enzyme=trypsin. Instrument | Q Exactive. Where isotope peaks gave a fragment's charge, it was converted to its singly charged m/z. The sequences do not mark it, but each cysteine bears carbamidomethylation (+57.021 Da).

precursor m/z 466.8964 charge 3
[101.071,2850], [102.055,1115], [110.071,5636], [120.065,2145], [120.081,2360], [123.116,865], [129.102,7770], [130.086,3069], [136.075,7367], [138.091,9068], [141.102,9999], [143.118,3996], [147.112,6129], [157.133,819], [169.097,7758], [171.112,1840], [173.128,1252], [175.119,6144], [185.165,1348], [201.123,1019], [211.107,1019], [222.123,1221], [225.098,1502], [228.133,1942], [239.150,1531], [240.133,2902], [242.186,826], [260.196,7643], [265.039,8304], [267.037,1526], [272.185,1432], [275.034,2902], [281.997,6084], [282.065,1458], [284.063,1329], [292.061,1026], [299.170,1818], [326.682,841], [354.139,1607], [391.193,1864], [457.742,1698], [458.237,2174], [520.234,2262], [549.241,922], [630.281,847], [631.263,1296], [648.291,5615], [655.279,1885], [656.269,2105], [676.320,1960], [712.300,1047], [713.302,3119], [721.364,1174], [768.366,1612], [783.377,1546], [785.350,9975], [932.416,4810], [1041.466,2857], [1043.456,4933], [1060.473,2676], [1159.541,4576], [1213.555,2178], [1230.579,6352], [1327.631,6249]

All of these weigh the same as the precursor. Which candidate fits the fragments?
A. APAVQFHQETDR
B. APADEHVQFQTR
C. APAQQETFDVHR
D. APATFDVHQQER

APAVQFHQETDR (A).

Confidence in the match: almost certain
Annotation: immonium Q 101.071, immonium E 102.055, immonium H 110.071, immonium F 120.081, a2 141.102, internal AV-CO 143.118, b2 169.097, internal AV 171.112, y1 175.119, b3-H2O 222.123, internal VQ 228.133, b3 240.133, internal AVQ 299.170, y3 391.193, y4 520.234, y5-H2O 630.281, y5-NH3 631.263, y5 648.291, y6 785.350, y7 932.416, y8-NH3 1043.456, y8 1060.473, y9 1159.541, y10-NH3 1213.555, y10 1230.579, y11 1327.631